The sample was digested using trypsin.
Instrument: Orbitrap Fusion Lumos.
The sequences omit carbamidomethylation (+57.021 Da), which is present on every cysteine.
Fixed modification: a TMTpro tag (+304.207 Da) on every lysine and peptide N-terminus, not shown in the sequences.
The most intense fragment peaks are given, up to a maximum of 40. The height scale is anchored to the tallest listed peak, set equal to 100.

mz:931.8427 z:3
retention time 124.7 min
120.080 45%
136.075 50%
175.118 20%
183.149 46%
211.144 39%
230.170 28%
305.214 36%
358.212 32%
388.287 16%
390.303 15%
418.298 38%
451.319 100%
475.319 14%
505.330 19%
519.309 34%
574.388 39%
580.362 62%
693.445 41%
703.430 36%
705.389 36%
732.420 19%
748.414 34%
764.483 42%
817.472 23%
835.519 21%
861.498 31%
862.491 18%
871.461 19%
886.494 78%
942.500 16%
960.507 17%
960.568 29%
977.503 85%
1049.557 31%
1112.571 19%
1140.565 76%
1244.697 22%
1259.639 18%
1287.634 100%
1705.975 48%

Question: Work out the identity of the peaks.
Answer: y(1) +K = 451.319, y(2) +E = 580.362, y(3) +L = 693.445, y(4) +A = 764.483, y(5) +A = 835.519, b(1) +L = 418.298, b(2) +G = 475.319, b(3) +V = 574.388, b(4) +E = 703.430, b(5) +N = 817.472, b(6) +C = 977.503, b(7) +Y = 1140.565, b(8) +F = 1287.634, a(1) = 390.303, a(7) = 1112.571, a(8) = 1259.639, int. PI-CO = 183.149, int. PI = 211.144, int. FPI = 358.212, immonium F = 120.080, immonium Y = 136.075, cleaved tag = 305.214

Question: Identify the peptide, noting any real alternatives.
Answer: LGVENCYFPIFVSQAALEK
Match confidence: near certain

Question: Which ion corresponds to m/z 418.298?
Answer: That's b(1) at m/z 418.298, in other words the first residue (L), charge 1+.

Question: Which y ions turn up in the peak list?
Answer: y1, y2, y3, y4 and y5.

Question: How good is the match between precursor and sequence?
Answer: Taking 931.8429 as the calculated m/z, the error equals -0.2 ppm.

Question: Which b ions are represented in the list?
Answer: b1, b2, b3, b4, b5, b6, b7 and b8.